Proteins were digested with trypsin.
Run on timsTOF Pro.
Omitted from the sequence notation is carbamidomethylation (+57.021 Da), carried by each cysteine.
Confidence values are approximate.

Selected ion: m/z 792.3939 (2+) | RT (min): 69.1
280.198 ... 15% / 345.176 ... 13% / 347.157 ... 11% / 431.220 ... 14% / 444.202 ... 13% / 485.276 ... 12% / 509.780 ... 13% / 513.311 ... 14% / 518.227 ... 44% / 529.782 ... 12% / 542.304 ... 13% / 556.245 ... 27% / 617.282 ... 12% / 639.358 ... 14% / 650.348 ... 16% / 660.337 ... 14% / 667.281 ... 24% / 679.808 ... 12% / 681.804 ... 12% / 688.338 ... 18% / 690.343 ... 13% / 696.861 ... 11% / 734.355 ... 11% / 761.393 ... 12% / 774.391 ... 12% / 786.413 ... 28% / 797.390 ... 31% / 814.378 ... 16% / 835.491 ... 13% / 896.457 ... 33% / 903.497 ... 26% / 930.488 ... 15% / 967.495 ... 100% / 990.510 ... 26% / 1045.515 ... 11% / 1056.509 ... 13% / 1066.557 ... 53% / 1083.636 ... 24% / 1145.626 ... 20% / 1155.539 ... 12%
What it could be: {"M[Oxidation]IQEVAVQLFM[Oxidation]DK": "90%"}
Molecular formula: C69H114N16O22S2
Explained intensity: 44%
Backbone bonds with an ion: 5 of 12
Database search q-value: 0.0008
Residues whose order the peaks leave open: M1-E4, Q8-L9, F10-K13
Peak assignments: 345.18 [y3-CH4SO] | 518.23 [b4] | 556.25 [y4] | 660.34 [a6] | 688.34 [b6] | 797.39 [y6] | 896.46 [y7] | 903.50 [y8-CH4SO] | 967.50 [y8] | 1066.56 [y9]